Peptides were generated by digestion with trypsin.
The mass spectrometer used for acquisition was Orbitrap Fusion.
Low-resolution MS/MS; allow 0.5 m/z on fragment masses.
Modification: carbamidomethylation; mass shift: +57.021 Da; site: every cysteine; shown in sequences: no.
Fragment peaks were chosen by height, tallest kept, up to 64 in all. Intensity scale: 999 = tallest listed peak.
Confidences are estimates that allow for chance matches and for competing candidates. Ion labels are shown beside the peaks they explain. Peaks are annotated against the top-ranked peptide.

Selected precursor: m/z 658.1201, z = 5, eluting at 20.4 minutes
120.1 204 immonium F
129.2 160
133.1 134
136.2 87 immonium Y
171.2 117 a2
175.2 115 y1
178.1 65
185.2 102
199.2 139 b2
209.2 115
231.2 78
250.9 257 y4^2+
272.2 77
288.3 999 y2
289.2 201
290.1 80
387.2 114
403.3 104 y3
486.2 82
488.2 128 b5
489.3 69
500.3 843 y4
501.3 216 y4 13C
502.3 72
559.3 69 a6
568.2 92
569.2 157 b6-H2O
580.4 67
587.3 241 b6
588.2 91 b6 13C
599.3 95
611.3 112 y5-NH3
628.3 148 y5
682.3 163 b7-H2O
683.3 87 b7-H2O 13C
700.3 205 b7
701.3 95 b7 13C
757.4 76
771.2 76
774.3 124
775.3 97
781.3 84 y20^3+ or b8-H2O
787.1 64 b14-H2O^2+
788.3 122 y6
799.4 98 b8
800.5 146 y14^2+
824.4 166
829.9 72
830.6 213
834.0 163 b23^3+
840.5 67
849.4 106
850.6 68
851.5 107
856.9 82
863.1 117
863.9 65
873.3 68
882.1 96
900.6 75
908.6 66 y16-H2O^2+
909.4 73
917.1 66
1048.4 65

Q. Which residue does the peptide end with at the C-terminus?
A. It is arginine (R).

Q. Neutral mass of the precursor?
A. 3285.564 Da, where the mass equals 5 times (m/z − 1.00728).

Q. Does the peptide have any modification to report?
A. No, there is none to report.

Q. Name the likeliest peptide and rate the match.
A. TPSSDVLVFDYTKHPSKPEPSGECQPDLR
Match probability: 99%
Other possibilities: nothing close

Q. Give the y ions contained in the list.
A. y1, y2, y3, y4, y5, y6 and y14.

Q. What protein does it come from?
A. Chromatin assembly factor 1 p55 subunit (Caf1-55, Q24572, Drosophila melanogaster), residues 148 to 176.

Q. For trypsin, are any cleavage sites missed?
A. The number of missed sites is 1: after K13.